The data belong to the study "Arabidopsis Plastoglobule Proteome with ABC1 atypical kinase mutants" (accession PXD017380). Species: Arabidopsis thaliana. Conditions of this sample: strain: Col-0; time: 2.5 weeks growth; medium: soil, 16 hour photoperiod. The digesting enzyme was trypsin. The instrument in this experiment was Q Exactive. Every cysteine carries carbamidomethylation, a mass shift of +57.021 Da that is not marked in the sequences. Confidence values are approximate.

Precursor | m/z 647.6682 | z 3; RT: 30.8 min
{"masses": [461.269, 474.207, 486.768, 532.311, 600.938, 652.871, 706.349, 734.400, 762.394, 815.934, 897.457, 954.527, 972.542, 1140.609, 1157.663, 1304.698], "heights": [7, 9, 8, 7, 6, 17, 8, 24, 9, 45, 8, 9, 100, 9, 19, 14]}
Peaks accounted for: 972.542 (y9); 815.934 (y14^2); 734.400 (y13^2); 1157.663 (y11); 652.871 (y12^2); 1304.698 (y12); 1140.609 (y11-NH3); 762.394 (y7); 474.207 (b3); 954.527 (y9-H2O); 897.457 (y15^2); 486.768 (y9^2); 461.269 (y4); 532.311 (y5)
Ranking:
  FYYYFGKPIETAGKEK | 99%
Modifications: none
Precursor error: +5.5 ppm
Bond coverage: 9 of 15
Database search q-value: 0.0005
Observed mass: 1939.983 Da
Order not fixed by the main ion series: G6-K7, P8-I9, E10-T11, G13-K16